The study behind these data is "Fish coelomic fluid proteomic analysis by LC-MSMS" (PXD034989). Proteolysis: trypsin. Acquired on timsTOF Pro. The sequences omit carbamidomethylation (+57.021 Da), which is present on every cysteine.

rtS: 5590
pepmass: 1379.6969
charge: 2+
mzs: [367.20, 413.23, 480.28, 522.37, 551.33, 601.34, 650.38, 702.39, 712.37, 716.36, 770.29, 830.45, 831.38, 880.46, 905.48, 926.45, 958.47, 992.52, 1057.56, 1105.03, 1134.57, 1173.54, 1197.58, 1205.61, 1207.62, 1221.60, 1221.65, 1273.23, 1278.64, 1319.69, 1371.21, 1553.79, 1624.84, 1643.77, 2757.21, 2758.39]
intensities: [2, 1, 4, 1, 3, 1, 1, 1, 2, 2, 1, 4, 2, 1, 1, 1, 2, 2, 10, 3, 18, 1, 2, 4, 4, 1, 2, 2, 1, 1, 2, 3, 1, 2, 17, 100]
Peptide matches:
* LLTLCEVEVYGYLAPTGDNVALYGK: very likely
Modified residues: only the fixed ones
Elemental formula: C126H196N28O39S
Mass error: -5.2 ppm
Neutral mass: 2757.379 Da
Residues whose order the peaks leave open: L1-C5, E6-E8, Y10-L13, P15-N19, Y23-K25
Interpreted peaks:
367.20 → y3
480.28 → y4
551.33 → y5
601.34 → b5
650.38 → y6
712.37 → b6-H2O
958.47 → b8
1057.56 → b9
1134.57 → y11
1205.61 → y12
1371.21 → parent-NH3^2
1553.79 → b13
1624.84 → b14
2758.39 → parent